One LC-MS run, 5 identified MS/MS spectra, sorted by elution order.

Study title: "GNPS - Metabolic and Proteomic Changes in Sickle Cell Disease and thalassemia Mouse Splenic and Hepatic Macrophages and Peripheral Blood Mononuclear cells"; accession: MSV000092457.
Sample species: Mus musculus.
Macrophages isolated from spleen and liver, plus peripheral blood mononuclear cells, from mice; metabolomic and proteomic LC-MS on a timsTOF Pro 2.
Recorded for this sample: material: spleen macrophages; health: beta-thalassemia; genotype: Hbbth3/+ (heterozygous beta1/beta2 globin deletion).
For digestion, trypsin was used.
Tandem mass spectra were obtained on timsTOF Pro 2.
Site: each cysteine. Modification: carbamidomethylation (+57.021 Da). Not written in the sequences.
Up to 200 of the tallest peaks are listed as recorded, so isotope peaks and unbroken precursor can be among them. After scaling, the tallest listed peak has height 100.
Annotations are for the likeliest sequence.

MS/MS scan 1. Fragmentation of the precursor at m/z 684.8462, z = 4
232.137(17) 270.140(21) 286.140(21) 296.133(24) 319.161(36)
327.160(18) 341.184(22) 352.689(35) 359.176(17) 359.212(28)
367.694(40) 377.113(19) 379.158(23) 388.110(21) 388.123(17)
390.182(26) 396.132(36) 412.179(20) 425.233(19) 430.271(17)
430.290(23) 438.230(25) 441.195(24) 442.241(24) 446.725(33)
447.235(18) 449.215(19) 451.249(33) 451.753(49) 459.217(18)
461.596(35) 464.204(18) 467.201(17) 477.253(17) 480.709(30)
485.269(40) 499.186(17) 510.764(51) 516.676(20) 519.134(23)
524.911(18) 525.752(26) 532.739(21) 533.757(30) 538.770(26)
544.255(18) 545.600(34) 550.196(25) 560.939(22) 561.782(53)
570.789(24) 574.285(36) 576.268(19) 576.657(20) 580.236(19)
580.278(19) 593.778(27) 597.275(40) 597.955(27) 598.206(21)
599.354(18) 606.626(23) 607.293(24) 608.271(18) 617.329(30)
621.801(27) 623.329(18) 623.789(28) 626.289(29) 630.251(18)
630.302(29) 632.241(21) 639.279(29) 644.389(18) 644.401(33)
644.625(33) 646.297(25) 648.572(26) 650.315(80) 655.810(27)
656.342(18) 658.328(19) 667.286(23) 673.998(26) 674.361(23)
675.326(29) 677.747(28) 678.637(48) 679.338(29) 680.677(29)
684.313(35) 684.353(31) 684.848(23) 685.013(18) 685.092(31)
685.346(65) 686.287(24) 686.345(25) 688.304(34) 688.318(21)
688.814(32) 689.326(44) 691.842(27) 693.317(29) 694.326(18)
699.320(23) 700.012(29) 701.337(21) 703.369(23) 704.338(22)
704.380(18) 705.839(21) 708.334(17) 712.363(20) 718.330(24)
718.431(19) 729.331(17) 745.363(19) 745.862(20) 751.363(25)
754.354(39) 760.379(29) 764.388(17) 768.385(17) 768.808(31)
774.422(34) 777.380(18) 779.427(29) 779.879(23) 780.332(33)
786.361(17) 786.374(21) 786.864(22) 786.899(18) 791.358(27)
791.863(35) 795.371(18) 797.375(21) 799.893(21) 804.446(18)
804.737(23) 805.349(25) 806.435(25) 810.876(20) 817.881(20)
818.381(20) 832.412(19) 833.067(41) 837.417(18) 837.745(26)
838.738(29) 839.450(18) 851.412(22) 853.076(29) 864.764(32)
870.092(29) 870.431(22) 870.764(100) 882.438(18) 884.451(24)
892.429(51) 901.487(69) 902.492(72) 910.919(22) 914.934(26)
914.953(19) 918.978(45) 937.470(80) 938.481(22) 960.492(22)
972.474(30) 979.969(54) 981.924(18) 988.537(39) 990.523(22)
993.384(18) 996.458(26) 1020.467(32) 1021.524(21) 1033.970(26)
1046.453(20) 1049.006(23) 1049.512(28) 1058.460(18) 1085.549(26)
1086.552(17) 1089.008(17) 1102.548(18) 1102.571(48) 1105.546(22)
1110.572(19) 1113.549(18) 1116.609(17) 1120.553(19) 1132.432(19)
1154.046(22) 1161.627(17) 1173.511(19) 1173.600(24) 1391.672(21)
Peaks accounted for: 232.137 (y2), 430.271 (y4), 438.230 (b8-NH3++), 442.241 (y8-H2O++), 446.725 (b8++), 451.249 (y8++), 510.764 (b9++), 545.600 (b15+++), 644.401 (y6), 675.326 (y13-H2O++), 684.848 (prec++++), 804.446 (y7), 870.092 (y24+++), 870.431 (y24+++ isotope), 884.451 (y8-NH3), 901.487 (y8), 902.492 (y8 isotope), 979.969 (y18++), 988.537 (y9), 1085.549 (y10-NH3), 1086.552 (y10-NH3 isotope), 1089.008 (b20-NH3++), 1102.571 (y10), 1154.046 (b21++), 1173.600 (y11)
Leading candidate: KPTSNLHNQFTTGHANSPCTIVVGR - 90%

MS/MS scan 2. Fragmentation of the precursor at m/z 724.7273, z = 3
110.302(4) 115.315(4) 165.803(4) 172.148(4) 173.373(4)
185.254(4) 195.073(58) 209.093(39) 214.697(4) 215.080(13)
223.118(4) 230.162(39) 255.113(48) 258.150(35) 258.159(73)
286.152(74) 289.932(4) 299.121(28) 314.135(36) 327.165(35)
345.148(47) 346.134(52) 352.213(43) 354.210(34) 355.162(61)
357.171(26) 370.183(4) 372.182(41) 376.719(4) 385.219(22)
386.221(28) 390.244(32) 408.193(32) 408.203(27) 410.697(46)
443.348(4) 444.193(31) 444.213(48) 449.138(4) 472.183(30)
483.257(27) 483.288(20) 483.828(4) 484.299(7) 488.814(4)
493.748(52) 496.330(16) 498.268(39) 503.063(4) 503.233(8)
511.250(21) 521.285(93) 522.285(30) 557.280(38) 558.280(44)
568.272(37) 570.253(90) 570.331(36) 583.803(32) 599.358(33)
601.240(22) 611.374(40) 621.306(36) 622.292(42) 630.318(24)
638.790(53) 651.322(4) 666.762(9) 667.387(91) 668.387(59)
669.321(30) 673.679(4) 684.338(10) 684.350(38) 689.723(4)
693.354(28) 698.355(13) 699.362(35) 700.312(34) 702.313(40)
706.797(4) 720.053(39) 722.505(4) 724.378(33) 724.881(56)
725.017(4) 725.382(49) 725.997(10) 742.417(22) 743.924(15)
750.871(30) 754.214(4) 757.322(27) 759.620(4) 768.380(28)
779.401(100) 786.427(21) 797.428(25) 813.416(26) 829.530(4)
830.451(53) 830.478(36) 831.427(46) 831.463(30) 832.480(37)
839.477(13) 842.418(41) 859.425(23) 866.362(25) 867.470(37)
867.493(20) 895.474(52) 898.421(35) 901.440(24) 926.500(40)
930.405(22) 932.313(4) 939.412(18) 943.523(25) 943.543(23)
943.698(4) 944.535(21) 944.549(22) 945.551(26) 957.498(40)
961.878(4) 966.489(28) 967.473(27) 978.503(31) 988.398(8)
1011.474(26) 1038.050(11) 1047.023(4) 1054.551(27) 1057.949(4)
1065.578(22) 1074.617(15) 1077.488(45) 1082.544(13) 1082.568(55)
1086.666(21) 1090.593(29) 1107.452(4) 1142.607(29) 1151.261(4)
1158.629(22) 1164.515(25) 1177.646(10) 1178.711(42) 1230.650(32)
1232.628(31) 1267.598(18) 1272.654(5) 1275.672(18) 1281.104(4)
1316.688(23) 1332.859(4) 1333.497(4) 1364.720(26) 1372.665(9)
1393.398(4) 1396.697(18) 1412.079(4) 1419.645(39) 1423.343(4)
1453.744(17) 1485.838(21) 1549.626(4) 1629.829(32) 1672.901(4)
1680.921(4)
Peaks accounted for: 258.159 (a2), 286.152 (b2), 385.219 (b3), 496.330 (y4), 498.268 (b9++), 667.387 (b6), 668.387 (b6 isotope), 813.416 (y7-NH3), 830.451 (y7), 839.477 (a8), 867.470 (b8), 926.500 (y8-NH3), 943.543 (y8), 944.549 (y8 isotope), 945.551 (y8 2nd isotope), 978.503 (b9-NH3), 1082.568 (b10), 1090.593 (y9), 1177.646 (y10)
Leading candidate: VWVKPGAEQSFLYGNHVLK - 90%

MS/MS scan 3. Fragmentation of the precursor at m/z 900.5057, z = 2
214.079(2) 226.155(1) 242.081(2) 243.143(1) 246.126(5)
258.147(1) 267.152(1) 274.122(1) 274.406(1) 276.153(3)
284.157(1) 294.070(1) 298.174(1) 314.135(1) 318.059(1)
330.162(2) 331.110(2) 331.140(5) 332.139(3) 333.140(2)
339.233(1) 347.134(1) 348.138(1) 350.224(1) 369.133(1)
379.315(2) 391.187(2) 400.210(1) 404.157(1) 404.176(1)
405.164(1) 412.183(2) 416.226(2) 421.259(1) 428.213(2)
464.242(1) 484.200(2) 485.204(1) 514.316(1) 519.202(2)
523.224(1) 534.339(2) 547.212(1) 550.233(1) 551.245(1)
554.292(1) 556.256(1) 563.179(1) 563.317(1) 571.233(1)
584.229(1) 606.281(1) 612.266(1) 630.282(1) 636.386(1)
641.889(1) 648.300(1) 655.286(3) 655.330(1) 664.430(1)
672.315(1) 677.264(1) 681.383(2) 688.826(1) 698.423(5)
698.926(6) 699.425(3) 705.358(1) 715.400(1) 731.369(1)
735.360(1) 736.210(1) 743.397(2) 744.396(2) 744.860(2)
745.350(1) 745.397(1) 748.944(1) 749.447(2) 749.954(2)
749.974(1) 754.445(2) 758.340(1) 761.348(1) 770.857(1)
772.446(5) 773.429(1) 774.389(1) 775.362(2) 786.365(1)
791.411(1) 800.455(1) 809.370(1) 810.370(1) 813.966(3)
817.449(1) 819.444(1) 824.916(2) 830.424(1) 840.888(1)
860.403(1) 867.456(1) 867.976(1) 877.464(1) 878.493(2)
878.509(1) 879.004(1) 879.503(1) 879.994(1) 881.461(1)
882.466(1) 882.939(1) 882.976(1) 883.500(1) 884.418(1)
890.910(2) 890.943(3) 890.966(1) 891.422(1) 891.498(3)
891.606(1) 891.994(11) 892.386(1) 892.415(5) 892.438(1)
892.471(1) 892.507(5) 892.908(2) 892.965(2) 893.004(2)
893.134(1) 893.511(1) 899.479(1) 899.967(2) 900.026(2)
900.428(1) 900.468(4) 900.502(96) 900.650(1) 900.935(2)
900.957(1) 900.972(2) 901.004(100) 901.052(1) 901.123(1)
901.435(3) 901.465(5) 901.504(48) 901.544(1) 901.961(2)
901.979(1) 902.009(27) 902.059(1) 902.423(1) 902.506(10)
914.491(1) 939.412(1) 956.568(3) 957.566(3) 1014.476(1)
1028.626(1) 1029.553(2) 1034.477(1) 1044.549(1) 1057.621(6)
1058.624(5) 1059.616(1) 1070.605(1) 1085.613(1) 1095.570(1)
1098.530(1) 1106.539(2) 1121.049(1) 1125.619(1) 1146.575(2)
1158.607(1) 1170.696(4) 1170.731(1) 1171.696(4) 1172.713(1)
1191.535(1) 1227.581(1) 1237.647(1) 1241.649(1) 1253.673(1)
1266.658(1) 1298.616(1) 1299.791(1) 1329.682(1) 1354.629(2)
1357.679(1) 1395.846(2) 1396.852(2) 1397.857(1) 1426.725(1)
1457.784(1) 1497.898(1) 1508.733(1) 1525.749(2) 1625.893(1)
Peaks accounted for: 421.259 (y3), 484.200 (b5-H2O), 485.204 (b5-H2O isotope), 534.339 (y4), 681.383 (b13-H2O++), 698.423 (y12++), 698.926 (y12++ isotope), 699.425 (y12++ 2nd isotope), 715.400 (a7), 743.397 (b7), 748.944 (y13++), 754.445 (y6-H2O), 772.446 (y6), 891.498 (prec-H2O++), 891.994 (prec-NH3++), 900.502 (prec++), 956.568 (y8), 957.566 (y8 isotope), 1057.621 (y9), 1058.624 (y9 isotope), 1170.696 (y10), 1171.696 (y10 isotope), 1266.658 (b12), 1395.846 (y12), 1396.852 (y12 isotope), 1397.857 (y12 2nd isotope), 1625.893 (b15)
Leading candidate: SSETPKLTALHTLFVR - 99%

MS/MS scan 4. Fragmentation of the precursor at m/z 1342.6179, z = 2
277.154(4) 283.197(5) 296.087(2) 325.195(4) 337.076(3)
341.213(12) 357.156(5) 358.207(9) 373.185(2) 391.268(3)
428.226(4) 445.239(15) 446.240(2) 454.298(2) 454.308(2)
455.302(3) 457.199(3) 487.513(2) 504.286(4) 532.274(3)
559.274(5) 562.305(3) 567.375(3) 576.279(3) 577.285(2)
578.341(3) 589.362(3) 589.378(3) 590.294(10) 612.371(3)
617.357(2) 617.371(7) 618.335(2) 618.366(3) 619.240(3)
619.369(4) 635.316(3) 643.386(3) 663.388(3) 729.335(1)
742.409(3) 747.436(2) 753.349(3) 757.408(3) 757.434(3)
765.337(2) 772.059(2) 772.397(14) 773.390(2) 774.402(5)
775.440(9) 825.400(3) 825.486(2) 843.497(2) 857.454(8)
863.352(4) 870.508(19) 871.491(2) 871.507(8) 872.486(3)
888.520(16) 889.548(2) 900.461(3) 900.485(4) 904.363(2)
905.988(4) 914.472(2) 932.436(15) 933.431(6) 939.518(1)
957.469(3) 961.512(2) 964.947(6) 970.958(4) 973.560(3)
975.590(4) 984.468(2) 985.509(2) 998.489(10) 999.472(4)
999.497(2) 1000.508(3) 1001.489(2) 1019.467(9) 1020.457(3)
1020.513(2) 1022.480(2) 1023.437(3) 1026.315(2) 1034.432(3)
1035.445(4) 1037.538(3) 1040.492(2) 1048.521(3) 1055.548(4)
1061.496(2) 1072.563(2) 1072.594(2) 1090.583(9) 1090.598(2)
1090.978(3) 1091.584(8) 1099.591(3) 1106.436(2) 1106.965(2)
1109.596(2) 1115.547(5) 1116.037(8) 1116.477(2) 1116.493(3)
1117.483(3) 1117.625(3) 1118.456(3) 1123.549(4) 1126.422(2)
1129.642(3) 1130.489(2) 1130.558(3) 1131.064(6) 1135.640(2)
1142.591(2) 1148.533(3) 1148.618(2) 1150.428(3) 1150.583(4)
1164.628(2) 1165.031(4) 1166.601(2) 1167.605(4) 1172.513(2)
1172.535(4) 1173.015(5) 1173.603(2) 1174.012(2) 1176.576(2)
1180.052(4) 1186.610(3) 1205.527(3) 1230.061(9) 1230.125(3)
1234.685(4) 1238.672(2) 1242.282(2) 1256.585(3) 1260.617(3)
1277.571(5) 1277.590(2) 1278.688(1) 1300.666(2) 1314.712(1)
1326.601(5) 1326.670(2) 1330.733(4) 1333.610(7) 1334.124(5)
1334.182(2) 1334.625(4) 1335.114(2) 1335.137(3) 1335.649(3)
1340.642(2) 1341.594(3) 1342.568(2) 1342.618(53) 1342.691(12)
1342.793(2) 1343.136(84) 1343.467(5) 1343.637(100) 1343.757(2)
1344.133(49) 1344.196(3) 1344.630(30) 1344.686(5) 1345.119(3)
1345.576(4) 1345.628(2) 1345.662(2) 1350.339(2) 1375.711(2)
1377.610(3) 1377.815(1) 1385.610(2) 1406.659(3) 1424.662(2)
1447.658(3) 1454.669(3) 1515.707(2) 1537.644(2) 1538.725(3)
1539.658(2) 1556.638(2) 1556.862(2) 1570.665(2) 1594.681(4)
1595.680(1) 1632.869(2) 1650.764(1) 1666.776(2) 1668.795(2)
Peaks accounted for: 341.213 (b3), 358.207 (y4), 445.239 (y5), 446.240 (y5 isotope), 454.308 (b4), 504.286 (internal NLIY), 576.279 (y6), 577.285 (y6 isotope), 617.371 (b5), 747.436 (a7), 757.434 (b7-H2O), 772.397 (y8), 775.440 (b7), 870.508 (b8-H2O), 871.491 (b8-NH3), 871.507 (b8-H2O isotope), 888.520 (b8), 932.436 (y9), 933.431 (y9 isotope), 1019.467 (y10), 1034.432 (y20++), 1072.563 (b10-H2O), 1090.583 (b10), 1091.584 (b10 isotope), 1106.965 (y21-H2O++), 1130.489 (y11-NH3), 1130.558 (b11-NH3), 1172.535 (y22++), 1277.571 (y24-NH3++), 1333.610 (prec-H2O++), 1342.618 (prec++), 1377.610 (y13), 1537.644 (y14), 1594.681 (y15), 1595.680 (y15 isotope)
Leading candidate: INLIYGTISDGCTEQSCPVMSGGPK - 90%

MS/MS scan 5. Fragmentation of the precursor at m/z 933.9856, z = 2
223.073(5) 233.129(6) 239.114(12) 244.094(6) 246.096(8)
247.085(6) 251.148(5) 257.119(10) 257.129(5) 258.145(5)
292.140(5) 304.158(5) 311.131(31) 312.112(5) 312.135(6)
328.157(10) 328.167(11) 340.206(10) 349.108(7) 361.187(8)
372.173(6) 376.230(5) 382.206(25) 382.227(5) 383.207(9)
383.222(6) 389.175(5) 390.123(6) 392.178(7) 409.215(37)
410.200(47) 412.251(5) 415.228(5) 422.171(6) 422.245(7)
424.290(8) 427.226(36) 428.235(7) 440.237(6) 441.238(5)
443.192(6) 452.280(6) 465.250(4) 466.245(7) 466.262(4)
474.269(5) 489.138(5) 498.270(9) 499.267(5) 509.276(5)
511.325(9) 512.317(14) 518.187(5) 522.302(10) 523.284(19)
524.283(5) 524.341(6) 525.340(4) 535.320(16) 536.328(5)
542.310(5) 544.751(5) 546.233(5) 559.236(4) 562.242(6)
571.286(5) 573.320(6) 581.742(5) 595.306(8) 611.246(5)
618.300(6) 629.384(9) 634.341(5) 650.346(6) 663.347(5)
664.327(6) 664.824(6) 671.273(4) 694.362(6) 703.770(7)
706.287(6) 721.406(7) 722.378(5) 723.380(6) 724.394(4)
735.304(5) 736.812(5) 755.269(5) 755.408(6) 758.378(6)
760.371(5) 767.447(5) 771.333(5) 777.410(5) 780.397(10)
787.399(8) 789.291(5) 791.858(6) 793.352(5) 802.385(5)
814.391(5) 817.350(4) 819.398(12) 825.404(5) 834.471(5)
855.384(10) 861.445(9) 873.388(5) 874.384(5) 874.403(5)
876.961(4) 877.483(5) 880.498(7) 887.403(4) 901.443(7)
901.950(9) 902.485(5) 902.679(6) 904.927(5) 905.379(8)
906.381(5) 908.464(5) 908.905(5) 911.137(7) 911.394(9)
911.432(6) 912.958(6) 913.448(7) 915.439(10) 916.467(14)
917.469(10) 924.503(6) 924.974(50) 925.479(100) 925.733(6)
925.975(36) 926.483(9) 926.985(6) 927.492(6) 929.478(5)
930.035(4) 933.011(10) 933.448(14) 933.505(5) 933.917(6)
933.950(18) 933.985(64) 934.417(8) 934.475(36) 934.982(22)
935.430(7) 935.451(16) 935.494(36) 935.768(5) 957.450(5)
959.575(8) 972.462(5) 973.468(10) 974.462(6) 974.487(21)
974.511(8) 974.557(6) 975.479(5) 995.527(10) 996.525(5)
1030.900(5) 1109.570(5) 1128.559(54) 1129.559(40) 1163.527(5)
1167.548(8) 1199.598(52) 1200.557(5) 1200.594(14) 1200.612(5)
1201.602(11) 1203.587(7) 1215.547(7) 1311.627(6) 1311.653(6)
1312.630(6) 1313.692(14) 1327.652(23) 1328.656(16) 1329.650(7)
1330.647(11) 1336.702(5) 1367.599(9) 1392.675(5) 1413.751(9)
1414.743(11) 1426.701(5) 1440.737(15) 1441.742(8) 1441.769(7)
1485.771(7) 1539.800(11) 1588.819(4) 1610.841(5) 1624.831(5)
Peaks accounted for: 239.114 (b2-H2O), 257.129 (b2), 311.131 (b3-NH3), 312.135 (b3-NH3 isotope), 328.157 (b3), 409.215 (b4-H2O), 410.200 (b4-NH3), 412.251 (internal QAVL), 427.226 (b4), 466.262 (y4), 522.302 (b5-H2O), 523.284 (b5-NH3), 524.283 (b5-NH3 isotope), 595.306 (y5), 664.327 (y12++), 664.824 (y12++ isotope), 721.406 (b7-H2O), 722.378 (b7-NH3), 758.378 (y6), 855.384 (y7-H2O), 861.445 (y16-NH3++), 873.388 (y7), 874.384 (y7 isotope), 877.483 (b9-H2O), 924.974 (prec-H2O++), 925.479 (prec-NH3++), 925.975 (prec-NH3++ isotope), 926.483 (prec-NH3++ 2nd isotope), 926.985 (prec-NH3++ 3rd isotope), 933.985 (prec++), 972.462 (y8), 1128.559 (y10), 1129.559 (y10 isotope), 1199.598 (y11), 1200.594 (y11 isotope), 1200.612 (y11 isotope), 1201.602 (y11 2nd isotope), 1327.652 (y12), 1328.656 (y12 isotope), 1329.650 (y12 2nd isotope), 1440.737 (y13), 1441.742 (y13 isotope), 1539.800 (y14), 1610.841 (y15)
Leading candidate: QQAVLQAGVVDYETFAK - 90%